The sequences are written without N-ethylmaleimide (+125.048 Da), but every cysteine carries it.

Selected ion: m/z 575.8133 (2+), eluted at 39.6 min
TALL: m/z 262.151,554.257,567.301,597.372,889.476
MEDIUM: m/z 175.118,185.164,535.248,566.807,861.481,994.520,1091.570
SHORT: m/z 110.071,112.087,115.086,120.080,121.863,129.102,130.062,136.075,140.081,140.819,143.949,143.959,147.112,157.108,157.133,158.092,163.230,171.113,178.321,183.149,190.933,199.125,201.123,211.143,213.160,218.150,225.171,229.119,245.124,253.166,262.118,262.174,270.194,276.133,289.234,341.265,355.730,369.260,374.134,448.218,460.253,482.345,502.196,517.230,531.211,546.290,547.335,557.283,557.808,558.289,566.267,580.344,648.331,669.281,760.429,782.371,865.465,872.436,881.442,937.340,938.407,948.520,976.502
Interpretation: RLVLDYESR
Certainty: 0.99
PTMs: none
Theoretical neutral mass: 1149.6142 Da
Cleavages seen: 8 of 8
Order not fixed by the main ion series: none
Ions assigned: imm. R-NH3 at 112.087, imm. Y at 136.075, y1-H2O at 157.108, y1-NH3 at 158.092, y1 at 175.118, internal-LV-CO at 185.164, internal-LD-CO at 201.123, internal-LV at 213.160, internal-LD at 229.119, y2-NH3 at 245.124, b2-NH3 at 253.166, y2 at 262.151, b2 at 270.194, a3 at 341.265, b3 at 369.260, b4 at 482.345, y4 at 554.257, parent-H2O²⁺ at 566.807, parent-NH3²⁺ at 567.301, b5-NH3 at 580.344, b5 at 597.372, y5 at 669.281, b6 at 760.429, y6 at 782.371, a7 at 861.481, y7 at 881.442, b7 at 889.476, a8 at 948.520, b8 at 976.502, y8 at 994.520

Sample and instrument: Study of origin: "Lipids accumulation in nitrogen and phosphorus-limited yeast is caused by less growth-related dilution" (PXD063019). The study covers Yarrowia lipolytica and Rhodotorula toruloides. Recorded for this sample: strain: IFO0880; material: cells; method: label-free data-dependent acquisition, Orbitrap Fusion Lumos. Digestion: trypsin. Fragmented by HCD.